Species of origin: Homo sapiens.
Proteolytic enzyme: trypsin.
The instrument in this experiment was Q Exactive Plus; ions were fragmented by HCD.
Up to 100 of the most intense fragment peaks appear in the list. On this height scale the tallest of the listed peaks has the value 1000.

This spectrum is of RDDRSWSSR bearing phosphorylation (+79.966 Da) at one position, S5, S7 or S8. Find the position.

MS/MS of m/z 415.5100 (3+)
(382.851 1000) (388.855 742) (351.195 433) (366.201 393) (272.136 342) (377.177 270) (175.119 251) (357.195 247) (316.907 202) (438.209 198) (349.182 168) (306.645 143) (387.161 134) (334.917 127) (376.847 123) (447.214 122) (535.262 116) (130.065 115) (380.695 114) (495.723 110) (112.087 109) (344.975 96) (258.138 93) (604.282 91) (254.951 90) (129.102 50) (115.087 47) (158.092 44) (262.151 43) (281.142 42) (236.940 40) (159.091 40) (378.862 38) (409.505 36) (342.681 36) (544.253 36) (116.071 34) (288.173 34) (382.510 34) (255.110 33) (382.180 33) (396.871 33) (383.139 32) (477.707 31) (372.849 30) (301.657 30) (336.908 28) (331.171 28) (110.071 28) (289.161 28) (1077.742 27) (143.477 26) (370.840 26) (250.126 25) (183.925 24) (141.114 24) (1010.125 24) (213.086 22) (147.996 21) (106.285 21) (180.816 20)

S5 fits y3 at 349.182 and y4 at 535.262; the alternative, S7, fails to. Agreement with y2 at 262.151, y3 at 349.182 and y4 at 535.262 is found for S5 but not for S8. Result: site S5, RDDRS(+79.97)WSSR.

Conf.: 99%
What each peak is: 382.851: precursor-98^3; 272.136: b2; 175.119: y1; 438.209: y7-98^2; 349.182: y3; 306.645: b5-98^2; 387.161: b3; 535.262: y4; 380.695: y6-98^2; 495.723: y8-98^2; 112.087: imm R-17; 604.282: y5-98; 158.092: y1-17; 262.151: y2; 159.091: imm W; 409.505: precursor-18^3; 255.110: b2-17; 331.171: y3-18